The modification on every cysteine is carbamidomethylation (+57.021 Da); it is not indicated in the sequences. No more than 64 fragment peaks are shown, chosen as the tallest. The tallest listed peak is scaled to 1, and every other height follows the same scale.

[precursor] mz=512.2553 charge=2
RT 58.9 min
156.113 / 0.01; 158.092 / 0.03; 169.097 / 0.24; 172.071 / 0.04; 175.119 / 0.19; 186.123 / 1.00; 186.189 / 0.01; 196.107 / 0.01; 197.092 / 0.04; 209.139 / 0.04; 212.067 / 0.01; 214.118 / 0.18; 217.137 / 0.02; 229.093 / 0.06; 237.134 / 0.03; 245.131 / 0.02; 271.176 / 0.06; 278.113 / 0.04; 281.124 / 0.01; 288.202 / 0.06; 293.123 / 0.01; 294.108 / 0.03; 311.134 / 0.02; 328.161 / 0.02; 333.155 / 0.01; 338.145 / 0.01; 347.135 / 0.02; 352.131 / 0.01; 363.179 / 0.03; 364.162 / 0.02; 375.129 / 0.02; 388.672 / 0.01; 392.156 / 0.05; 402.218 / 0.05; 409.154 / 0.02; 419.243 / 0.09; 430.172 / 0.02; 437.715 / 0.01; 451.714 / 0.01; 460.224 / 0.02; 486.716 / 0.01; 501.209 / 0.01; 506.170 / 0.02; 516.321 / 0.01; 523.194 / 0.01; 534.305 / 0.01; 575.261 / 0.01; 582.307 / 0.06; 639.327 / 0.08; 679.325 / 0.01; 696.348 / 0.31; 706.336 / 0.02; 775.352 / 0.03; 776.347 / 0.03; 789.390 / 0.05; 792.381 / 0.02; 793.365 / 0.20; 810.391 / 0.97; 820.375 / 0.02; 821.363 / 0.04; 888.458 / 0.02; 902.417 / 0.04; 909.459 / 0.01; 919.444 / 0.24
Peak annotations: 158.092: y1-NH3+ | 172.071: int(NG) | 175.119: y1+ | 186.123: a2+ | 196.107: b2-H2O+ | 197.092: b2-NH3+ | 214.118: b2+ | 217.137: int(ML-CO) | 229.093: int(NGG) | 245.131: int(ML) | 271.176: y2-NH3+ | 278.113: int(GGY) | 288.202: y2+ | 311.134: b3-NH3+ | 328.161: b3+ | 352.131: int(GYM) | 392.156: int(NGGY) | 402.218: y3-NH3+ | 409.154: int(GGYM) | 419.243: y3+ | 582.307: y4+ | 639.327: y5+ | 679.325: y6-NH3+ | 696.348: y6+ | 793.365: y7-NH3+ | 810.391: y7+ | 909.459: y8+
Assignment: NVNGGYMLR (almost certain)
Modified residues: none
Monoisotopic mass: 1022.4967 Da
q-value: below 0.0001
Protein: Cytochrome b (petB, Q5LX55)
Location: 86-94
Observed mass: 1022.496 Da
Stretches of unproven order: none

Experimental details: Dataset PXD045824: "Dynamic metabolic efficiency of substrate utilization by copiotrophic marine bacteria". Species in the dataset: Alteromonas macleodii and Ruegeria pomeroyi DSS-3. Conditions of this sample: strain: DSS-3; material: cells; medium: acetate. The peptides come from proteins digested with trypsin. Spectrometer: Orbitrap Fusion.